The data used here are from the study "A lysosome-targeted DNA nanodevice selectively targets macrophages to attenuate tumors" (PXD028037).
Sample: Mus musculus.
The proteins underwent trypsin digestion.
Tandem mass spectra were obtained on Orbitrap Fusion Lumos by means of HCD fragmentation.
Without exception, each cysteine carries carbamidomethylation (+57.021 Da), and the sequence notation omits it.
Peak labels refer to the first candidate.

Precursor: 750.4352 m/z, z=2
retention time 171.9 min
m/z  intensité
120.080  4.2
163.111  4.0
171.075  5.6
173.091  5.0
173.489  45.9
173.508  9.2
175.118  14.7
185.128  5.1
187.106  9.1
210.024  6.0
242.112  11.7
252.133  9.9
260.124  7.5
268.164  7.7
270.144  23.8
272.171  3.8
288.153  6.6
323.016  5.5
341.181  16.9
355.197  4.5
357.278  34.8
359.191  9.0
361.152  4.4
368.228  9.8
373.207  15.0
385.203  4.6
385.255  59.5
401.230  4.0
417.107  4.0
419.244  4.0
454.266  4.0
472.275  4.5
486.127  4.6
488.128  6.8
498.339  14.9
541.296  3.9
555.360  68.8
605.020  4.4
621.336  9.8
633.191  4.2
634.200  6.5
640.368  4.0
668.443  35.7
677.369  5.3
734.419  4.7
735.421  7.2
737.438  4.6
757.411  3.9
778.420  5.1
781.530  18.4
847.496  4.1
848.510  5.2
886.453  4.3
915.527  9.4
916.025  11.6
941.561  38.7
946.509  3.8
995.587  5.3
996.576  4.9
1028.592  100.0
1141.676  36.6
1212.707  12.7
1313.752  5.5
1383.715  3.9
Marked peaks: 1028.592 y9, 555.360 y5, 385.255 y3, 941.561 y8, 1141.676 y10, 668.443 y6, 270.144 b3-H2O, 781.530 y7, 341.181 b4-H2O, 373.207 int STAL, 498.339 y4, 175.118 y1, 1212.707 y11, 242.112 int STA-H2O, 368.228 y3-NH3, 187.106 b2, 359.191 b4, 268.164 int GLP, 260.124 int STA, 288.153 b3, 1313.752 y12, 185.128 int AL, 173.091 int TA, 472.275 b5, 361.152 int LSC, 454.266 b5-H2O, 541.296 b6-H2O
Shortlist:
#1 VSTALSCLLGLPLR, 99%
Formula: C66H118N18O19S; Calculated mass: 1498.8541 Da; Mass error: +1.1 ppm; Explained intensity: 67%; Backbone bonds with an ion: 11 of 13; Protein: RNA 3'-terminal phosphate cyclase (RtcA, Q9D7H3); Position in protein: 22-35; Taxon: Mus musculus; Observed mass: 1498.856 Da